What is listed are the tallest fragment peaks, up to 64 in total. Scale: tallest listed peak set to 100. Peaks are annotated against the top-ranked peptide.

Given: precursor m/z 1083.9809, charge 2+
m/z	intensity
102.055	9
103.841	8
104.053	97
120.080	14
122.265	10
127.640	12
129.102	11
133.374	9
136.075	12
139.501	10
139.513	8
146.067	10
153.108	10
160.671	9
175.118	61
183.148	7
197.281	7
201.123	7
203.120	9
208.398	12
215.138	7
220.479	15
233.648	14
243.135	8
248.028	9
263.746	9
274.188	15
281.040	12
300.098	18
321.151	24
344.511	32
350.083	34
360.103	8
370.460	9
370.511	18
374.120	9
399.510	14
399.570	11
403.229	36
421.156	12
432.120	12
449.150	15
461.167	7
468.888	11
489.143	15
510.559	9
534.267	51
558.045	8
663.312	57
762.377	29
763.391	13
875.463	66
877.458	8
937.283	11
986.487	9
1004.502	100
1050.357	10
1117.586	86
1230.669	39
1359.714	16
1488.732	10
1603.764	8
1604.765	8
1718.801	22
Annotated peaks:
102.06  immonium E
104.05  immonium M
175.12  y1
215.14  internal EL-CO
243.14  internal EL
274.19  y2
350.08  b3
360.10  internal DDE
374.12  internal DEE
403.23  y3
421.16  a4
449.15  b4
461.17  internal DMVD
489.14  internal DDEE
534.27  y4
663.31  y5
762.38  y6
875.46  y7
937.28  b8
986.49  y8-H2O
1004.50  y8
1050.36  b9
1117.59  y9
1230.67  y10
1359.71  y11
1488.73  y12
1603.76  y13
1604.77  y13 13C
1718.80  y14
Assignment: CDMVDDEELLELVEMEVR, 99%
Modifications: none | Elemental formula: C89H147N21O35S3 | Calculated monoisotopic mass: 2165.9531 Da | Error: -2.7 ppm | Bonds covered: 15 of 17 | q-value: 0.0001 | Protein: Elongation factor Tu (tufA, P0A6N3) | Position in protein: 138-155 | Observed mass: 2165.947 Da

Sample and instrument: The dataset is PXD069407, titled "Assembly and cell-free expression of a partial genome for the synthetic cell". The peptides result from digestion with trypsin. The measurements were made on Q Exactive.